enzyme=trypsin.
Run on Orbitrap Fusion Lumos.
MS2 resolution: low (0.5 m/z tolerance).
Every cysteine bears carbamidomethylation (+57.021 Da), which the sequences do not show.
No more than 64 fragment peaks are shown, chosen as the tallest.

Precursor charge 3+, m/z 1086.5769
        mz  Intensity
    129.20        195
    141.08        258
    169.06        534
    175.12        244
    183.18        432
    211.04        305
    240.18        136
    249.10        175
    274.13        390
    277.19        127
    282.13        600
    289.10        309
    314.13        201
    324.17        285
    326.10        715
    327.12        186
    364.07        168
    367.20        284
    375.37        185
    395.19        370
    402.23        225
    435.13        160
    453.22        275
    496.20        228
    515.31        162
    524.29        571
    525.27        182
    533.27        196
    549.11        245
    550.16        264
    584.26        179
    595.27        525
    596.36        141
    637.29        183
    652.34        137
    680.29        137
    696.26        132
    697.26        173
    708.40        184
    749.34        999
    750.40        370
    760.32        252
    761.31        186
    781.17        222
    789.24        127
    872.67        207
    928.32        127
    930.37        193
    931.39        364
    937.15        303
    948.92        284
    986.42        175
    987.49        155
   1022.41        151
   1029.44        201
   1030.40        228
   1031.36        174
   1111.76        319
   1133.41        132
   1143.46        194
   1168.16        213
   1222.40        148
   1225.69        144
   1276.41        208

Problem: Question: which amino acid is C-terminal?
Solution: It is arginine (R).

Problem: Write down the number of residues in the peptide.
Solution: 30 residues.

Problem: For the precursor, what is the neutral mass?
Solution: (m/z − 1.00728) × 3 = 3256.709 Da.

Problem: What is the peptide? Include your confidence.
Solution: APILDALNDLGYEKPSPIQAECIPHLLGGR
Match confidence: probable
Not ruled out: none

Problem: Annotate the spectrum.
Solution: {"749.34": "y7", "282.13": "b3", "169.06": "b2", "750.40": "y7+i", "395.19": "b4", "1111.76": "y20(2+)", "289.10": "y3", "937.15": "y17(2+)", "367.20": "a4", "550.16": "y15(3+)", "141.08": "a2", "175.12": "y1", "402.23": "y4", "781.17": "y14(2+)", "1168.16": "y21(2+)", "375.37": "y7(2+)", "515.31": "y5", "1022.41": "y9", "1225.69": "y22(2+)", "652.34": "y6"}

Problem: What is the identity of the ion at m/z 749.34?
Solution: What appears at m/z 749.34 is y7, namely the last 7 residues (PHLLGGR), charge 1+.

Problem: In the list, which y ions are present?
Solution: y1, y3, y4, y5, y6, y7, y9, y14, y15, y17, y20, y21 and y22.